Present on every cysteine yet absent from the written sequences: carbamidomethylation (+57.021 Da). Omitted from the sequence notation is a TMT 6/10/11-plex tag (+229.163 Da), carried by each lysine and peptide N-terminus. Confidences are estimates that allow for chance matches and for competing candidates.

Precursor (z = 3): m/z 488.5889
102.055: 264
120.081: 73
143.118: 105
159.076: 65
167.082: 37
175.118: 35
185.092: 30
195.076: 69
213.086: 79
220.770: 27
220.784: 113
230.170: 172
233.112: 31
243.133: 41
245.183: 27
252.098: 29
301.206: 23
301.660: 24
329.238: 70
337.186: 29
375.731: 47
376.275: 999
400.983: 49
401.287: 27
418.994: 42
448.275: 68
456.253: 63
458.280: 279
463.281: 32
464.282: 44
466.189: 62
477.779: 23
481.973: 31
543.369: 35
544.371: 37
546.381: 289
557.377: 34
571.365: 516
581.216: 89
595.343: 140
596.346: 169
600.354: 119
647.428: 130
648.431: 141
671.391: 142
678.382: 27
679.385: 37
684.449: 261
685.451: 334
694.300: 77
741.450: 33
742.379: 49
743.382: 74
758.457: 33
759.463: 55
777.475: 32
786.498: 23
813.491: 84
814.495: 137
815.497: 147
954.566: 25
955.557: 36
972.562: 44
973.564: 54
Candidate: ALADAVLDMCR, probable, 90%
PTMs: only the fixed ones; Bonds covered: 7 of 10; Source protein: Ribosomal silencing factor RsfS (rsfS, A0A6P1ZH61); Residues: 60-70; Measured neutral mass: 1462.745 Da; Stretches of unproven order: L2-D4, M9-C10
Peak identities:
175.118  y1
466.189  y3
581.216  y4
694.300  y5
301.206  b1
600.354  b4
671.391  b5
230.170  intact tag
Probable co-eluting peptide: VELLETGIK (3+, m/z 487.31): y1 376.275, b2 458.280, y3 546.381, b3 571.365, y4 647.428, b4 684.449, b5 813.491

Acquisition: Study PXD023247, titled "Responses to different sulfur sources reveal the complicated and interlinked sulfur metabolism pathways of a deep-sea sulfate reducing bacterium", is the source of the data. Sample: Oceanidesulfovibrio marinus. The digest was prepared with trypsin. Precursors were fragmented using HCD; instrument: Q Exactive Plus.